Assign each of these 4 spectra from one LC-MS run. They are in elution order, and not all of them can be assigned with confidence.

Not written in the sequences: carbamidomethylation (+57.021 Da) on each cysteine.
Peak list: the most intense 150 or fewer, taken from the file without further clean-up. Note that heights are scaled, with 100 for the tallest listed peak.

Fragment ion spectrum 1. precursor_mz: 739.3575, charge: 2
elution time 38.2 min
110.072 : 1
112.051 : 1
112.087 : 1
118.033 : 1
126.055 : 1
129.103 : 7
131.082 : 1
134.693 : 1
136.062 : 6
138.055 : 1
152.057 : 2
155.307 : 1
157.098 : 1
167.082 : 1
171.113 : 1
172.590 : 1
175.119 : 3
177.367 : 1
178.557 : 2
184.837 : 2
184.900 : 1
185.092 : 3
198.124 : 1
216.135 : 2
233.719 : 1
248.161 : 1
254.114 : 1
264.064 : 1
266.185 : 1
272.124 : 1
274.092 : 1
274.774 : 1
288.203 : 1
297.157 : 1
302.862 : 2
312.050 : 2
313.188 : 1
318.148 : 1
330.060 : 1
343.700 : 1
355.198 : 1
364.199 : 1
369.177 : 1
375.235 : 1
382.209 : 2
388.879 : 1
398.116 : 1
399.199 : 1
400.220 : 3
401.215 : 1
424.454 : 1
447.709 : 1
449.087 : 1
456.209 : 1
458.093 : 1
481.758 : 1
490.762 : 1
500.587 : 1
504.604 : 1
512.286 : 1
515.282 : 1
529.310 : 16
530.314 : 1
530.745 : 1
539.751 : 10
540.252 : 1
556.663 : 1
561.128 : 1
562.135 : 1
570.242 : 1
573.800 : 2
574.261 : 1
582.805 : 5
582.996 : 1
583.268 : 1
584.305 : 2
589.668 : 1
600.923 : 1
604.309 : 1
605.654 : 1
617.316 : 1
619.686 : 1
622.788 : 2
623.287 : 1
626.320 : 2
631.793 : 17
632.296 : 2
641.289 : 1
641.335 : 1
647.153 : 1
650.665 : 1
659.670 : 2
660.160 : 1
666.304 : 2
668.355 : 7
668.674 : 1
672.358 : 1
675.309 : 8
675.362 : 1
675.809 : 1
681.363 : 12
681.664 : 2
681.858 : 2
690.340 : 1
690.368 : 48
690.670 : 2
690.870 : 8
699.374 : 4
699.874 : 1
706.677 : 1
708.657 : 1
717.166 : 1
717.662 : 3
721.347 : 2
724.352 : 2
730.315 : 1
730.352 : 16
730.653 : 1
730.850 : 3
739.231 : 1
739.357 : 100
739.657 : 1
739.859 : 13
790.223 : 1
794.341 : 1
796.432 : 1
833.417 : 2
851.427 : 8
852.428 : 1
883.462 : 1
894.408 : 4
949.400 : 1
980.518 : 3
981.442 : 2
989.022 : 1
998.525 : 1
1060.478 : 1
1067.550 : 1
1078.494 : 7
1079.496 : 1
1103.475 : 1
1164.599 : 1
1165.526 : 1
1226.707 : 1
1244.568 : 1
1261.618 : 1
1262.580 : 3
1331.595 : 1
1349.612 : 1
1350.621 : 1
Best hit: KSPSPSPTS(+79.97)PGSLR
Certainty: strong
Close rivals: KSPSPSPT(+79.97)SPGSLR, very weak
These differ only in where the modification sits.
Error: +2.1 ppm; Cleavages seen: 11 of 13; Measured neutral mass: 1476.700 Da
Annotated peaks, assuming the first: Imm-R-NH3 = 112.087 | internal SP-CO = 157.098 | internal SP-H2O = 167.082 | y1 = 175.119 | internal SP = 185.092 | b2-H2O = 198.124 | b2 = 216.135 | internal SPS-H2O = 254.114 | internal SPS = 272.124 | y2 = 288.203 | b3 = 313.188 | internal PGSL = 355.198 | internal SPSP = 369.177 | y3 = 375.235 | b4-H2O = 382.209 | b4 = 400.220 | y8(2+) = 447.709 | y10-H3PO4(2+) = 490.762 | y5-NH3 = 512.286 | y5 = 529.310 | y5 13C = 530.314 | y10-H2O(2+) = 530.745 | y10(2+) = 539.751 | y10(2+) 13C = 540.252 | y11-H2O(2+) = 574.261 | y12-H3PO4(2+) = 582.805 | y11(2+) = 583.268 | b6 = 584.305 | y12-H2O(2+) = 622.788 | y12-H2O(2+) 13C = 623.287 | y13-H3PO4(2+) = 626.320 | y12(2+) = 631.793 | y12(2+) 13C = 632.296 | y13-H2O(2+) = 666.304 | y13(2+) = 675.309 | y13(2+) 13C = 675.809 | b7 = 681.363 | prec-H3PO4(2+) = 690.368 | prec-H3PO4(2+) 13C = 690.870 | y7-H3PO4 = 699.374 | prec-H2O(2+) = 730.352 | prec-H2O(2+) 13C = 730.850 | prec(2+) = 739.357 | prec(2+) 13C = 739.859 | y8-H3PO4 = 796.432 | b9-H3PO4 = 851.427 | b9-H3PO4 13C = 852.428 | y9-H3PO4 = 883.462 | y8 = 894.408 | b9 = 949.400 | y10-H3PO4 = 980.518 | y9 = 981.442 | y10-H2O = 1060.478 | y11-H3PO4 = 1067.550 | y10 = 1078.494 | y10 13C = 1079.496 | b11 = 1103.475 | y12-H3PO4 = 1164.599 | y11 = 1165.526 | y12-H2O = 1244.568 | y12 = 1262.580 | y13-H2O = 1331.595 | y13 = 1349.612 | y13 13C = 1350.621

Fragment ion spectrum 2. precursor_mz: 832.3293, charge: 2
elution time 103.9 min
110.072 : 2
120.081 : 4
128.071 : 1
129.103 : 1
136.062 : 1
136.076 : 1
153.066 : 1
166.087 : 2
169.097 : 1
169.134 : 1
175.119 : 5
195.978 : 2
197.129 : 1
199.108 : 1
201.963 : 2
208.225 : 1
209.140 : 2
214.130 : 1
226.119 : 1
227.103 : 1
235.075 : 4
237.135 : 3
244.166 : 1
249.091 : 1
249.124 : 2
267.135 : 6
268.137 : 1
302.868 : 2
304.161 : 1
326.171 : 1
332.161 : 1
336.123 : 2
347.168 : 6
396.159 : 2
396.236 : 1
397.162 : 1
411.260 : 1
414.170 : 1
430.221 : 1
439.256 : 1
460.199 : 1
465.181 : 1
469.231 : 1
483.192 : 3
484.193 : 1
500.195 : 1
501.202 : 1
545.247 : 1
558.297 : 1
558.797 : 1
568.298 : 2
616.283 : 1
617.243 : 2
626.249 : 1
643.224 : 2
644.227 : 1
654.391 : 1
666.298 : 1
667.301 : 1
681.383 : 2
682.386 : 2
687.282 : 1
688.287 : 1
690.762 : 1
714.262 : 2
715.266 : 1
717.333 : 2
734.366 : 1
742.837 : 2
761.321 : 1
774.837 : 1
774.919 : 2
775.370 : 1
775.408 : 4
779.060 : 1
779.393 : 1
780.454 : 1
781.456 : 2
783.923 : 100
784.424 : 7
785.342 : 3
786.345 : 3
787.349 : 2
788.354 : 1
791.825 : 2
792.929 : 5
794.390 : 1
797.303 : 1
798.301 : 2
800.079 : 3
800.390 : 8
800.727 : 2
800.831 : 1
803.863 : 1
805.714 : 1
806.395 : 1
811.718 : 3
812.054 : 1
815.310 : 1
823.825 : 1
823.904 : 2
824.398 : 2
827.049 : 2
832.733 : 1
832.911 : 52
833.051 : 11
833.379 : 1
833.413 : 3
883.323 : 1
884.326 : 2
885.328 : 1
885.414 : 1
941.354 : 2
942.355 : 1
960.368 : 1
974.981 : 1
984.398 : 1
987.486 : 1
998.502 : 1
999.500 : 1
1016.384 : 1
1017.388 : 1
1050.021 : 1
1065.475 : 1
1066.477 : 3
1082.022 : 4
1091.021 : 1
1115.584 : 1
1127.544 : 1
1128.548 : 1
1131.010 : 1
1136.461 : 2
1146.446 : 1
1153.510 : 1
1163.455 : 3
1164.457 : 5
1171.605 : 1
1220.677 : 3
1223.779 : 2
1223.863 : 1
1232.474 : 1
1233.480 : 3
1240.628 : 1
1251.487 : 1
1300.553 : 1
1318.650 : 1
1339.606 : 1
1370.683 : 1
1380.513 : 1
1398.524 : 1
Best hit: RGS(+79.97)FDATGSGFSM(+15.99)TF
Certainty: very strong
Close rivals: none close
Error: +3.3 ppm; Cleavages seen: 10 of 14; Measured neutral mass: 1662.644 Da
Annotated peaks: Imm-F = 120.081 | y1 = 166.087 | b2 = 214.130 | y2-H2O = 249.124 | y2 = 267.135 | y2 13C = 268.137 | y3-H2O = 396.159 | y3-H2O 13C = 397.162 | y3 = 414.170 | b4-H3PO4 = 430.221 | y4-H2O = 483.192 | y4-H2O 13C = 484.193 | y4 = 501.202 | b5-H3PO4 = 545.247 | b6-H3PO4 = 616.283 | b5 = 643.224 | b5 13C = 644.227 | y6-H2O = 687.282 | b6 = 714.262 | b6 13C = 715.266 | b7-H3PO4 = 717.333 | b7-H2O = 797.303 | b7 = 815.310 | b9-H2O = 941.354 | b9-H2O 13C = 942.355 | b10 = 1016.384 | b11-H3PO4 = 1065.475 | y11 = 1136.461 | b11 = 1163.455 | b12-H2O = 1232.474

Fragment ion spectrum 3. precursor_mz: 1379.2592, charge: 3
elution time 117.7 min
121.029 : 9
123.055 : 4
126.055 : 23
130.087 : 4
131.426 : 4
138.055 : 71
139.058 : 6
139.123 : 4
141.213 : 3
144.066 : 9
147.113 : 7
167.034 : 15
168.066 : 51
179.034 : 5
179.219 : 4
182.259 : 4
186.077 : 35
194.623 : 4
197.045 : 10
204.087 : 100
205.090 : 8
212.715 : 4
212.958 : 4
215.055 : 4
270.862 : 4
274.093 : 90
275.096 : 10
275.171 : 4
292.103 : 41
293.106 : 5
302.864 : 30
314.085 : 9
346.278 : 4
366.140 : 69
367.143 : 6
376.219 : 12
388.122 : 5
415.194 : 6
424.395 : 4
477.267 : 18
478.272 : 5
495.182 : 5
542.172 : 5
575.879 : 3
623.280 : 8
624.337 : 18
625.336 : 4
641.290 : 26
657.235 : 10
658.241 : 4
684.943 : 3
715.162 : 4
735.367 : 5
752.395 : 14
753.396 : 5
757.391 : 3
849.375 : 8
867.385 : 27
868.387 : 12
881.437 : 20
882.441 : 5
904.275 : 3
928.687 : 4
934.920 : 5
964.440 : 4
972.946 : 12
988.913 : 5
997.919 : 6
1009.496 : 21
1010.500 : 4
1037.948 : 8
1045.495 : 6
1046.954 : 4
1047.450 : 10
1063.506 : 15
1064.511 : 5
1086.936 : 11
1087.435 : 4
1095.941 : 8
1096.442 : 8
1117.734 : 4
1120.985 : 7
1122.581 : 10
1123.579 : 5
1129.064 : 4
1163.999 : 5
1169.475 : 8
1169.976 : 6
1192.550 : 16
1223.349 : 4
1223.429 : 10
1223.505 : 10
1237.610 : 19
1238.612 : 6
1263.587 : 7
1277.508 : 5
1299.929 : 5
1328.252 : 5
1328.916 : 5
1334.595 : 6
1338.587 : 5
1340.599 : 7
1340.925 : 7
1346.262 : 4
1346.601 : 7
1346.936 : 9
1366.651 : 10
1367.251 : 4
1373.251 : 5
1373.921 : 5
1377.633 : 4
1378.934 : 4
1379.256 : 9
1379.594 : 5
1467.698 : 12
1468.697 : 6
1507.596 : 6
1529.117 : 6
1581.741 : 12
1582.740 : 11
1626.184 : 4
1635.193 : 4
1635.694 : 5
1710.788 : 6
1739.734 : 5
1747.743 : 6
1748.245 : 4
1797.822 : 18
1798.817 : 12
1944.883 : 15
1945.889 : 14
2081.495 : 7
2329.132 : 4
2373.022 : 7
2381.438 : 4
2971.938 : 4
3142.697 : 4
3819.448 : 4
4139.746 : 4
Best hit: EREPEPEPVEANS(+79.97)EESDSVFSENTEDLQEQFTTQK at M+1
Certainty: weak
Close rivals: EREPEPEPVEANSEES(+79.97)DSVFSENTEDLQEQFTTQK at M+1, weak; EREPEPEPVEANSEESDS(+79.97)VFSENTEDLQEQFTTQK at M+1, very weak
These differ only in where the modification sits.
Measured neutral mass: 4134.756 Da (M+1 peak)
Annotated peaks, assuming the first: y1-NH3 = 130.087 | y1 = 147.113 | y2 = 275.171 | y3 = 376.219 | b3 = 415.194 | y4 = 477.267 | y4 13C = 478.272 | b5-H2O = 623.280 | y5 = 624.337 | y5 13C = 625.336 | b5 = 641.290 | y6-NH3 = 735.367 | y6 = 752.395 | y6 13C = 753.396 | b7-H2O = 849.375 | b7 = 867.385 | b7 13C = 868.387 | y7 = 881.437 | y7 13C = 882.441 | b8 = 964.440 | y16(2+) = 972.946 | y8 = 1009.496 | y8 13C = 1010.500 | b9-H2O = 1045.495 | b19-H3PO4(2+) = 1046.954 | b19-H3PO4(2+) 13C = 1047.450 | b9 = 1063.506 | b9 13C = 1064.511 | b19-H2O(2+) = 1086.936 | b19-H2O(2+) 13C = 1087.435 | b19(2+) = 1095.941 | b19(2+) 13C = 1096.442 | y9 = 1122.581 | y9 13C = 1123.579 | b21-H3PO4(2+) = 1163.999 | b20(2+) = 1169.475 | b20(2+) 13C = 1169.976 | b10 = 1192.550 | y10 = 1237.610 | y10 13C = 1238.612 | b11 = 1263.587 | b22(2+) = 1277.508 | prec-H3PO4(3+) = 1346.262 | prec-H3PO4(3+) 13C = 1346.601 | prec-H3PO4(3+) 13C2 = 1346.936 | y11 = 1366.651 | prec-NH3(3+) = 1373.251 | b12 = 1377.633 | y12 = 1467.698 | y12 13C = 1468.697 | y13 = 1581.741 | y13 13C = 1582.740 | y28-NH3(2+) = 1626.184 | y14 = 1710.788 | y30(2+) = 1747.743 | y30(2+) 13C = 1748.245 | y15 = 1797.822 | y15 13C = 1798.817 | y16 = 1944.883 | y16 13C = 1945.889

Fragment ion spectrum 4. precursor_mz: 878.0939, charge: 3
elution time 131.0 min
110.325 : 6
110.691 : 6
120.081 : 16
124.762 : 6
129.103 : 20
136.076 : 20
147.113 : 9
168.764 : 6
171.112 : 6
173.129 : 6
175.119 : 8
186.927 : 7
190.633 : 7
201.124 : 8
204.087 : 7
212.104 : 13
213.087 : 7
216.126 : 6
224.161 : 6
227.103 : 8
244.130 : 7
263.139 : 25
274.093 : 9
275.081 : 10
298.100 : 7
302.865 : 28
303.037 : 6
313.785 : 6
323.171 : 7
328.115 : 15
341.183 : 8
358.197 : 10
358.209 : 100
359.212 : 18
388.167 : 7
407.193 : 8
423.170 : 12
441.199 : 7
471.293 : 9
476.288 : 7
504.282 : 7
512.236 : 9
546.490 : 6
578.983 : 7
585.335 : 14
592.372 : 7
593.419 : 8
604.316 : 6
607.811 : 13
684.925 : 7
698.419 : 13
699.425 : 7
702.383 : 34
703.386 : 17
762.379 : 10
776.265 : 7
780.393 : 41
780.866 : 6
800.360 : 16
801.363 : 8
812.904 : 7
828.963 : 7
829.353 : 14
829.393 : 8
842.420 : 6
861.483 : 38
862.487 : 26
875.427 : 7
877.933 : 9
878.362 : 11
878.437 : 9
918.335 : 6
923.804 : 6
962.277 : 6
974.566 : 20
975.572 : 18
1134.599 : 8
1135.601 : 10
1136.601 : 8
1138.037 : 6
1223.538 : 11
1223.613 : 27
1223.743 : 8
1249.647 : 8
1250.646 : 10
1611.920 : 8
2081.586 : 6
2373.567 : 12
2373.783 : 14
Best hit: YDKLT(+79.97)VPDDIAANCIYLNIPNK at M+2
Certainty: strong
Close rivals: YDKLT(+79.97)VPDDIAAN(+0.98)CIYLNIPNK at M+1, very weak
The extra dalton could be deamidation or an isotope peak.
Cleavages seen: 10 of 21; Measured neutral mass: 2631.260 Da (M+2 peak)
Annotated peaks, assuming the first: y1-H2O = 129.103 | Imm-Y = 136.076 | y1 = 147.113 | y2-NH3 = 244.130 | internal PDD = 328.115 | y3-NH3 = 341.183 | y3 = 358.209 | y3 13C = 359.212 | internal NCI = 388.167 | b3 = 407.193 | internal PDDI = 441.199 | y4 = 471.293 | internal IYLN = 504.282 | internal PDDIA = 512.236 | y5 = 585.335 | y6 = 698.419 | y6 13C = 699.425 | b6-H3PO4 = 702.383 | b6-H3PO4 13C = 703.386 | b6 = 800.360 | b6 13C = 801.363 | y7 = 861.483 | y7 13C = 862.487 | y8 = 974.566 | y8 13C = 975.572 | y9 = 1134.599 | y9 13C = 1135.601 | y9 13C2 = 1136.601

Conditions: Source species: Homo sapiens. Peptides were generated by digestion with trypsin. Instrument and fragmentation method: Q Exactive HF, HCD.